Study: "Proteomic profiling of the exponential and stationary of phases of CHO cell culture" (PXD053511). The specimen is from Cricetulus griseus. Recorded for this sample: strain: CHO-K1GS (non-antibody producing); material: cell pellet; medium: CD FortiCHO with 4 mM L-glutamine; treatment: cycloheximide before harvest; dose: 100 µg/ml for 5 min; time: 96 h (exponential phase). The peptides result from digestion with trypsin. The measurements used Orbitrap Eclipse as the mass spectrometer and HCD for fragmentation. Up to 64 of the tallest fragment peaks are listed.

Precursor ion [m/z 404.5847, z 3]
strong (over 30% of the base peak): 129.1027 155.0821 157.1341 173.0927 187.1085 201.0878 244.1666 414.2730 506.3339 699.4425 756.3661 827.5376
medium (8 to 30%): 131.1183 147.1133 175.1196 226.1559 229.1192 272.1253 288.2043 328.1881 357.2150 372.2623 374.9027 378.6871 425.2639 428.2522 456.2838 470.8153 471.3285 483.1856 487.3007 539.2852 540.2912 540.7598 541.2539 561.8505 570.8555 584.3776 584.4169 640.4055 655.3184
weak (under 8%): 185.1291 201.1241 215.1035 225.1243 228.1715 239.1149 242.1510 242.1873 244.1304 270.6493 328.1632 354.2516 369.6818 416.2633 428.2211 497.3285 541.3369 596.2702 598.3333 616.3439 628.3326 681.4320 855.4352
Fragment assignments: 129.1027 (y(1)-H2O), 173.0927 (a(2)), 244.1666 (y(2)), 201.0878 (b(2)), 506.3339 (y(9)^2+), 699.4425 (y(6)), 414.2730 (y(7)^2+), 827.5376 (y(7)), 157.1341 (int(AI-CO)), 372.2623 (y(3)), 226.1559 (y(2)-H2O), 570.8555 (y(10)^2+), 561.8505 (y(10)-H2O^2+), 471.3285 (y(4)), 456.2838 (int(KDLV)), 470.8153 (y(8)^2+), 584.4169 (y(5)), 272.1253 (b(3)), 428.2522 (int(AIKD)), 357.2150 (int(IKD)), 328.1881 (int(DLV)), 147.1133 (y(1)), 229.1192 (int(DL)), 244.1304 (a(3)), 628.3326 (b(6)), 185.1291 (int(AI)), 681.4320 (y(6)-H2O), 228.1715 (int(VK)), 242.1873 (int(IK)), 354.2516 (y(3)-H2O), 497.3285 (y(9)-H2O^2+), 201.1241 (int(DL-CO))
Peptide candidates:
1. AEAIKDLVKPK | 99%
Formula: C55H98N14O16
Theoretical neutral mass: 1210.7285 Da
Intensity explained: 67%
Cleavages seen: 10 of 10
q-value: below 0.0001
Residues whose order the peaks leave open: none
Apparently also in the isolation window: THEDIEAQIR, 3+, precursor 404.54. Ions: 175.1196 (y(1)), 239.1149 (b(2)), 288.2043 (y(2)), 416.2633 (y(3)), 483.1856 (b(4)), 487.3007 (y(4)), 596.2702 (b(5)), 616.3439 (y(5))